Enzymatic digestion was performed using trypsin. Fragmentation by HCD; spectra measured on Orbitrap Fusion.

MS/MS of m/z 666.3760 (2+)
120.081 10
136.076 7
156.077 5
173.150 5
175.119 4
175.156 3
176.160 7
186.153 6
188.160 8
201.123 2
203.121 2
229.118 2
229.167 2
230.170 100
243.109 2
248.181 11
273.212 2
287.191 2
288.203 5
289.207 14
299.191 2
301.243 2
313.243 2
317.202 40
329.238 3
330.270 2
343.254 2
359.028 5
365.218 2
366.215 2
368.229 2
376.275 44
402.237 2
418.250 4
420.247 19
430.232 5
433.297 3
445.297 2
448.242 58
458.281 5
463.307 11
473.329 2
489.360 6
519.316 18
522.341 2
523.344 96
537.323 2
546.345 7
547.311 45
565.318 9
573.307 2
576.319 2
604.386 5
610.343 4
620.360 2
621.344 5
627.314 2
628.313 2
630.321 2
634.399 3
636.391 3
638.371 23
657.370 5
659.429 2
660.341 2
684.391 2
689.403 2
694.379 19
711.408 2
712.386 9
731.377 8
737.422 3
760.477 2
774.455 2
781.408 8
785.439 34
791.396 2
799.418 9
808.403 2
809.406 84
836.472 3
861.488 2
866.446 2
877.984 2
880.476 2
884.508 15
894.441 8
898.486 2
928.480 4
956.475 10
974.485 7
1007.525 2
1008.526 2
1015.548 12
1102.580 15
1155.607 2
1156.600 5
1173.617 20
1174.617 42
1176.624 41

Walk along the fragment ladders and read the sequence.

The precursor appears at m/z 666.3760 with charge 2+; its neutral mass is 1330.737 Da.

Start at 19.018 (water plus a proton) and follow the y series from the C-terminus:
y1 376.275: +357.257 = K(+229.16)
y2 523.344: +147.069 = F
y3 638.371: +115.027 = D
y4 785.439: +147.068 = F
y5 884.508: +99.069 = V
y6 1015.548: +131.040 = M
MH+ - last y ion: 316.20 = S with the terminal +229.16

We read the b series from the N-terminus, starting from a proton (1.007):
b1 317.202: +316.195 = S with the terminal +229.16
b2 448.242: +131.040 = M
b3 547.311: +99.069 = V
b4 694.379: +147.068 = F
b5 809.406: +115.027 = D
b6 956.475: +147.069 = F
Subtract the last b ion from the whole peptide (MH+, less water): 357.26 = K(+229.16)

Peptide match (+229.16)-SMVFDFK(+229.16); calc. mass 1330.736 Da.

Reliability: 0.99
Peaks accounted for: 230.17 [cleaved tag] | 523.34 [y2] | 809.41 [b5] | 448.24 [b2] | 547.31 [b3] | 376.28 [y1] | 317.20 [b1] | 785.44 [y4] | 638.37 [y3] | 420.25 [a2] | 694.38 [b4] | 519.32 [a3] | 884.51 [y5] | 289.21 [a1] | 1015.55 [y6] | 956.48 [b6] | 120.08 [imm. F] | 781.41 [a5] | 657.37 [prec-H2O++] | 430.23 [b2-H2O] | 621.34 [y3-NH3] | 928.48 [a6] | 791.40 [b5-H2O] | 620.36 [y3-H2O]
Apparently also in the isolation window: (+229.16)-VEDSAYIVEGVDIK(+229.16) (3+), giving 458.28 [b2] | 489.36 [y2] | 573.31 [b3] | 604.39 [y3] | 660.34 [b4] | 731.38 [b5] | 760.48 [y5] | 894.44 [b6] | 1007.53 [b7]